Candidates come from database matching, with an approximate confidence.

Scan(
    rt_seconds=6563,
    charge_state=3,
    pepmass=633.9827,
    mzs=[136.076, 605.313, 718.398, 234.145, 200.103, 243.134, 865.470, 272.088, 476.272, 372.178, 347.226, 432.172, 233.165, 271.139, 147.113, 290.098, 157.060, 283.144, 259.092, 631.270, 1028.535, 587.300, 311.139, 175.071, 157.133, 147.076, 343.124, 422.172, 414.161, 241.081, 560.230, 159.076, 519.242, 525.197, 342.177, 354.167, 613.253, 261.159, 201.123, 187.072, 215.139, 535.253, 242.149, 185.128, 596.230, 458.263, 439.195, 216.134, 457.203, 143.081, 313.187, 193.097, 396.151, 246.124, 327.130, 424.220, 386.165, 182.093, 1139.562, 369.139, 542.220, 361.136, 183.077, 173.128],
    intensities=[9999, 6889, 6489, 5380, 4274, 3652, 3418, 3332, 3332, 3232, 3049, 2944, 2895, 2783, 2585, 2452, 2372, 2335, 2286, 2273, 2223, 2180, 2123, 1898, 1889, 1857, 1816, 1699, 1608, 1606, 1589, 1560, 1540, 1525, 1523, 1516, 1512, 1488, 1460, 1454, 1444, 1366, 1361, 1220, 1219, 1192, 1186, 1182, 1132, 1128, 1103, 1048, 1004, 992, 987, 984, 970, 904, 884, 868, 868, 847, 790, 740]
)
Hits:
#1 SSDAAQAIQYFIEELSK	0.99
Chemical formula: C84H130N20O30
Matched intensity: 90%
Source protein: Uncharacterized protein (BG04_869, A0A0B6ATW5)
Protein positions: 76-92
Taxon: Priestia megaterium
Neutral mass: 1898.926 Da
Identified fragments: Imm-Y = 136.08, AA internal = 143.08, a2 = 147.08, y1 = 147.11, b2-H2O = 157.06, AI-CO internal = 157.13, DA-CO internal = 159.08, LS-CO internal = 173.13, b2 = 175.07, AI internal = 185.13, DA internal = 187.07, AQ internal = 200.10, LS internal = 201.12, IE-CO internal = 215.14, y2-H2O = 216.13, FI-CO internal = 233.17, y2 = 234.15, EE-H2O internal = 241.08, IQ internal = 242.15, IE internal = 243.13, EE internal = 259.09, FI internal = 261.16, AAQ internal = 271.14, b3-H2O = 272.09, YF-CO internal = 283.14, b3 = 290.10, YF internal = 311.14, QAI internal = 313.19, AAQA internal = 342.18, b4-H2O = 343.12, y3 = 347.23, IEE-H2O internal = 354.17, b4 = 361.14, IEE internal = 372.18, DAAQ internal = 386.17, b5-H2O = 414.16, YFI internal = 424.22, b5 = 432.17, QYF internal = 439.20, y4-H2O = 458.26, y4 = 476.27, FIEE internal = 519.24, b6-H2O = 542.22, b6 = 560.23, y5-H2O = 587.30, y5 = 605.31, b7-H2O = 613.25, b7 = 631.27, y6 = 718.40, y7 = 865.47, y8 = 1028.54, y9-NH3 = 1139.56

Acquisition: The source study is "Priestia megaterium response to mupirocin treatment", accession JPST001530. Source species: Priestia megaterium NBRC 15308 = ATCC 14581. Sample details: strain: NBRC 15308 (ATCC 14581). The protease here was trypsin. The experiment used Q Exactive as its mass spectrometer.